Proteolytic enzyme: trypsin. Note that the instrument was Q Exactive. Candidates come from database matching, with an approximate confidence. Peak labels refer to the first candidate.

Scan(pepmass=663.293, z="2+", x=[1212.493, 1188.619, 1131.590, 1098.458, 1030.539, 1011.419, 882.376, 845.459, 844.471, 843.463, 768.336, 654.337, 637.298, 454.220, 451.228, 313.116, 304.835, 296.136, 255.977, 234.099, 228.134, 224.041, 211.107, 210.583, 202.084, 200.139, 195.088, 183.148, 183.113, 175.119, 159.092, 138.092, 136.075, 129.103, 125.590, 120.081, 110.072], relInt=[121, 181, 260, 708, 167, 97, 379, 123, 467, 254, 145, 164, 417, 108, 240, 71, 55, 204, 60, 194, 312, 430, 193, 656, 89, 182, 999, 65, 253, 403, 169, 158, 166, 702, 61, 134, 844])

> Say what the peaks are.
120.08 imm(F), 175.12 y1, 200.14 a2, 211.11 b2-NH3, 228.13 b2, 451.23 y3, 637.30 y5, 768.34 y6, 882.38 y7, 1011.42 y8, 1098.46 y9, 1212.49 y10

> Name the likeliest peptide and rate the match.
INSENMGQ(deam)FER (prob. 98%)

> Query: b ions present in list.
b2.

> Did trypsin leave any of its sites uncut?
Missed cleavages: none.

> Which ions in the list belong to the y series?
y1, y3, y5, y6, y7, y8, y9 and y10.

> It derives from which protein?
Iron-sulfur cluster assembly protein SufB (sufB, O32162), residues 204 to 214.